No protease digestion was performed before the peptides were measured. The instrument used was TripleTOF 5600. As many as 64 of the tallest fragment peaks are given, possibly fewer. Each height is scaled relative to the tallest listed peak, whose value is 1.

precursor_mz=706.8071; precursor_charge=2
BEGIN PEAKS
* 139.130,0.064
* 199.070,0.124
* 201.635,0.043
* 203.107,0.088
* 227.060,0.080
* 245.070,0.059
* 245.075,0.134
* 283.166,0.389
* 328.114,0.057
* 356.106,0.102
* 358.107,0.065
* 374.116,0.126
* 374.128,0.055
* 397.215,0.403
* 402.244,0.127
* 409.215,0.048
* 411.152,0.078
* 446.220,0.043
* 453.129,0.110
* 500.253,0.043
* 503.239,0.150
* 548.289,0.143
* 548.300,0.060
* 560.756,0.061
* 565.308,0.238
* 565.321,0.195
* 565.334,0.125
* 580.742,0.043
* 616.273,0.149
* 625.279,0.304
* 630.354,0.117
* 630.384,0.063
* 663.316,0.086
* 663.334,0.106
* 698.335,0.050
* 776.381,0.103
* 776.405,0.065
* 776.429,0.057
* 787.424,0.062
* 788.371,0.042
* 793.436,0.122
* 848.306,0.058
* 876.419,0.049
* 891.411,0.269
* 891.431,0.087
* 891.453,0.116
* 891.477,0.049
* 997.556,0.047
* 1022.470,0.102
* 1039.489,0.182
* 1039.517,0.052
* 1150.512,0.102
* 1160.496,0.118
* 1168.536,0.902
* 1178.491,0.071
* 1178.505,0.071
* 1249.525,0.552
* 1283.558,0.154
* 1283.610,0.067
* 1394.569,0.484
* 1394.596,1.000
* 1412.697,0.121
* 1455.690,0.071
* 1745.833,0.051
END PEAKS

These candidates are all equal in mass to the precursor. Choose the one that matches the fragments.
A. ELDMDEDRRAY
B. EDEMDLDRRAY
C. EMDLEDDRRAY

B fits best. Totals of matched b and y ions: 6 for A, 12 for B and 6 for C.

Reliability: 99%
Annotated peaks:
409.215,y3
565.321,y4
793.436,y6
397.215,y6 2+
1039.489,y8
1168.536,y9
1283.558,y10
245.075,b2
374.116,b3
848.306,b7
1160.496,b9
580.742,b9 2+
616.273,b10 2+
548.289,y4-NH3
663.316,y5-NH3
776.405,y6-NH3
891.431,y7-NH3
446.220,y7-NH3 2+
1022.470,y8-NH3
1150.512,y9-H2O
356.106,b3-H2O